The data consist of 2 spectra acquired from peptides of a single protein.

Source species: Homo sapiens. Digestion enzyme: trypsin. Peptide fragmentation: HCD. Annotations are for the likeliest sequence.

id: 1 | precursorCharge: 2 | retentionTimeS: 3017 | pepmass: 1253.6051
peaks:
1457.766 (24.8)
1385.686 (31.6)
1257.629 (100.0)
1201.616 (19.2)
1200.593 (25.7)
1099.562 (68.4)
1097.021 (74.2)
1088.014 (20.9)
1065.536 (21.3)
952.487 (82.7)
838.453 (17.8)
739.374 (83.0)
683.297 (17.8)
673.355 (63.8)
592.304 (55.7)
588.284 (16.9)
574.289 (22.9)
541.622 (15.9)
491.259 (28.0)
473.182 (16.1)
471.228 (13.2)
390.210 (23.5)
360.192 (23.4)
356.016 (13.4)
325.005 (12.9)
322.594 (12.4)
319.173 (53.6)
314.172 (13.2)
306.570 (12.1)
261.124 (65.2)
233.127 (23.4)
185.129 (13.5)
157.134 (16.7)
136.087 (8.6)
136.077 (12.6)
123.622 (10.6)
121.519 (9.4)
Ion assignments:
y3 +GSR: 319.173
y4 +A: 390.210
y5 +T: 491.259
y6 +T: 592.304
y7 +F: 739.374
y8 +V: 838.453
y10 +GG: 952.487
y11 +F: 1099.562
y12 +T: 1200.593
y13 +G: 1257.629
y14 +Q: 1385.686
y21++: 1097.021
b2 +AL: 185.129
b3 +E: 314.172
b5 +PY: 574.289
b6 +V: 673.355
y21-H2O++: 1088.014
a2: 157.134
internal PY-CO: 233.127
internal PY: 261.124
internal PYV: 360.192
imm Y: 136.077
Proposed peptide: ALEPYVTEM(+15.99)AQGTFGGVFTTAGSR, near certain

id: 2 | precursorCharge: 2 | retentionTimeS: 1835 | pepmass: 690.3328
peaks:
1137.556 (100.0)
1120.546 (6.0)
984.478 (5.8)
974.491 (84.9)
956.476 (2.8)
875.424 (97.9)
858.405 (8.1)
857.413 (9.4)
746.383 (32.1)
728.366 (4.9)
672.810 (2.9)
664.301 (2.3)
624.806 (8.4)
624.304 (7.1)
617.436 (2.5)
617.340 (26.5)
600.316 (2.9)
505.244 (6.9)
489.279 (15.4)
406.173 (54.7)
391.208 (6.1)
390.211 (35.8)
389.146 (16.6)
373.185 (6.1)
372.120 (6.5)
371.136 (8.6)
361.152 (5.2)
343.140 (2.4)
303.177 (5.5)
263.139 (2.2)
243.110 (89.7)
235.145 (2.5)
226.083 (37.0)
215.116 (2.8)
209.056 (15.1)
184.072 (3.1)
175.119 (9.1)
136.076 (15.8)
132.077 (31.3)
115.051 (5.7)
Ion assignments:
y1 +R: 175.119
y2 +Q: 303.177
y3 +S: 390.211
y4 +V: 489.279
y5 +Q: 617.340
y6 +E: 746.383
y7 +E: 875.424
y8 +V: 974.491
y9 +Y: 1137.556
b2 +NQ: 243.110
b3 +Y: 406.173
b4 +V: 505.244
y3-NH3: 373.185
y5-NH3: 600.316
y6-H2O: 728.366
y7-H2O: 857.413
y7-NH3: 858.405
y8-H2O: 956.476
y10-H2O++: 624.304
b2-NH3: 226.083
b3-NH3: 389.146
a2: 215.116
internal YV-CO: 235.145
internal YV: 263.139
imm Y: 136.076
y10-H2O++ isotope: 624.806
Proposed peptide: NQYVEEQVSQR, near certain

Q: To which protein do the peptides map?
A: Transcription factor Dp family member 3 (TFDP3, Q5H9I0).

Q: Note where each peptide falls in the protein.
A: NQYVEEQVSQR (235-245), ALEPYVTEMAQGTFGGVFTTAGSR (324-347).

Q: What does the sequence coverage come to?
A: The peptides cover 35 of the 405 residues, i.e. 9%.